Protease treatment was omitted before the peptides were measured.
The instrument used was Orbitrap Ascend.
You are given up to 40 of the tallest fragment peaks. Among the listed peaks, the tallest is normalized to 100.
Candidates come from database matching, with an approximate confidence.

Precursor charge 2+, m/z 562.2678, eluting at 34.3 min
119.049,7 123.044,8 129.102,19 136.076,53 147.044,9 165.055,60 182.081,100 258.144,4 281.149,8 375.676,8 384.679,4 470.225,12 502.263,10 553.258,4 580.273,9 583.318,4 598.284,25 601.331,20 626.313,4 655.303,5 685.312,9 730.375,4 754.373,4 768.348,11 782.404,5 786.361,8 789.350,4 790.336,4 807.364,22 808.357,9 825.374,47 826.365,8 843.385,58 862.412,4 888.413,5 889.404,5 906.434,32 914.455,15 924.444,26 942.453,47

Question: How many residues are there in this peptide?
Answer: It contains 10 residues.

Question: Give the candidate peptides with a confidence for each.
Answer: [Gln->pyro-Glu]-QTEKQSTGVY (prob. 99%)

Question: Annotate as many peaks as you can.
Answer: 136.076: imm. Y, 182.081: y1, 258.144: EK internal, 281.149: y2, 384.679: b7-18^2, 470.225: b4, 553.258: precursor-18^2, 580.273: b5-18, 598.284: b5, 685.312: b6, 768.348: b7-18, 782.404: y7, 786.361: b7, 825.374: b8-18, 826.365: b8-17, 843.385: b8, 914.455: a9, 924.444: b9-18, 942.453: b9